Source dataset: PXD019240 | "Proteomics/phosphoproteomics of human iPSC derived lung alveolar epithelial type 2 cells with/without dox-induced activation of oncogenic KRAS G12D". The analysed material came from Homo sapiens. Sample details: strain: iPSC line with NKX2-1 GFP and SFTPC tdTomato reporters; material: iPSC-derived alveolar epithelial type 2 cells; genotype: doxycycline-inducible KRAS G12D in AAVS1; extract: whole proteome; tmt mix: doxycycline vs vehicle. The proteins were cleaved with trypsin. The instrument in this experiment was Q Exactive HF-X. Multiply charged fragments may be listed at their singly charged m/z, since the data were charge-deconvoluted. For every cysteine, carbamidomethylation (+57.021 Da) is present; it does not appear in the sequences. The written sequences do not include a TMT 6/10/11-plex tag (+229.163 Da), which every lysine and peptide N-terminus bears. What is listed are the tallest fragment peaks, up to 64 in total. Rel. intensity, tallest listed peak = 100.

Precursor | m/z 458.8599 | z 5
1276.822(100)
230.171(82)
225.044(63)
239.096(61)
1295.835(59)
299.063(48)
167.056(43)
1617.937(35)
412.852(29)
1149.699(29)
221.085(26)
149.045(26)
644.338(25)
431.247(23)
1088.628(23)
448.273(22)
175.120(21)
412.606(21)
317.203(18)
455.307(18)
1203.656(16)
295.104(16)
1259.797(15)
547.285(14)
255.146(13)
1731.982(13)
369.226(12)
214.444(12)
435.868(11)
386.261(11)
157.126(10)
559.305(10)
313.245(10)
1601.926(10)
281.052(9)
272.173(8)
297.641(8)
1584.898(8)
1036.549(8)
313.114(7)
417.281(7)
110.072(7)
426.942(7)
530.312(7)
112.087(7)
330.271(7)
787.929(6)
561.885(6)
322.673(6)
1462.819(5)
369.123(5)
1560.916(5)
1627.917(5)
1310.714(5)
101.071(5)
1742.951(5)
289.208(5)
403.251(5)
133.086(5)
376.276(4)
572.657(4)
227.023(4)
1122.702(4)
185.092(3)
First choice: SNQNGKDSKPSSTPR
Match confidence: almost certain, 99%
Modified residues: only the fixed ones | Molecular formula: C87[13C]12H167N26[15N]3O32 | Mass error: -0.6 ppm | Intensity explained: 30% | Backbone bonds with an ion: 11 of 14 | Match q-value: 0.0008 | Precursor neutral mass: 2289.263 Da | Stretches of unproven order: S8-K9, S11-T13
Labelled peaks:
  101.07 Q immonium
  112.09 R-NH3 immonium
  175.12 y(1)
  230.17 intact tag
  255.15 y(2)-NH3
  272.17 y(2)
  289.21 a(1)
  317.20 b(1)
  322.67 y(6)^2
  403.25 a(2)
  431.25 b(2)
  530.31 internal GKD
  547.29 y(5)
  559.31 b(3)
  644.34 y(6)
  1088.63 y(8)
  1203.66 y(9)
  1560.92 y(10)
  1617.94 y(11)
  1731.98 y(12)